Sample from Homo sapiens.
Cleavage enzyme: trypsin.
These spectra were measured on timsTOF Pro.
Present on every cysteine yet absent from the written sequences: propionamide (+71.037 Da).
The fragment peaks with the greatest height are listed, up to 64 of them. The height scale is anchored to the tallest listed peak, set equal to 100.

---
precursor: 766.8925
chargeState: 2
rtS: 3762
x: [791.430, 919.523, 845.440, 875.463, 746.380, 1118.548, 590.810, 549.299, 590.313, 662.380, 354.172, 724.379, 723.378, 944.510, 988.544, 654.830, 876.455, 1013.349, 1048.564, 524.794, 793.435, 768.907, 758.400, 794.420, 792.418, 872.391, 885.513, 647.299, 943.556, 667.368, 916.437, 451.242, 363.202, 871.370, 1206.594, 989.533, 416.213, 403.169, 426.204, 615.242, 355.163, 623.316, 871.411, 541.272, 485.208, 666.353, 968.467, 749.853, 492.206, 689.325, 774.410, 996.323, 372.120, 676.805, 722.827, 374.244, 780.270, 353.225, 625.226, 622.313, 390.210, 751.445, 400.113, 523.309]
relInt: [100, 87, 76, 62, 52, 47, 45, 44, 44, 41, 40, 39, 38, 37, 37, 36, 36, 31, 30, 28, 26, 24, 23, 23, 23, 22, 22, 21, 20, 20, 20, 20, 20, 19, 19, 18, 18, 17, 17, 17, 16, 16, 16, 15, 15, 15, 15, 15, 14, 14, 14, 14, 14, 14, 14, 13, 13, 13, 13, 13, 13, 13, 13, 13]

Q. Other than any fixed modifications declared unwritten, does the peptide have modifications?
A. Yes, it has cyclisation to pyroglutamate on the N-terminus.

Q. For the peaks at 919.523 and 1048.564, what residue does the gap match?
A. Gap of 129.041 observed, consistent with residue mass 129.043 for glutamate (E).

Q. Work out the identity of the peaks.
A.
y3: 363.202
y5: 549.299
y6: 662.380
y7: 791.430
y8: 919.523
y9: 1048.564
y9^2: 524.794
y10^2: 590.313
y11^2: 654.830
b3: 354.172
b4: 485.208
b7: 871.370
y7-NH3: 774.410
y10^2 13C: 590.810

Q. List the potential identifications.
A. [Gln->pyro-Glu]-QLEMEKEIVSSTR (prob. 0.99)

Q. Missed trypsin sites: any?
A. 1 skipped, after K6.

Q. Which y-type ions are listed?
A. y3, y5, y6, y7, y8, y9, y10 and y11.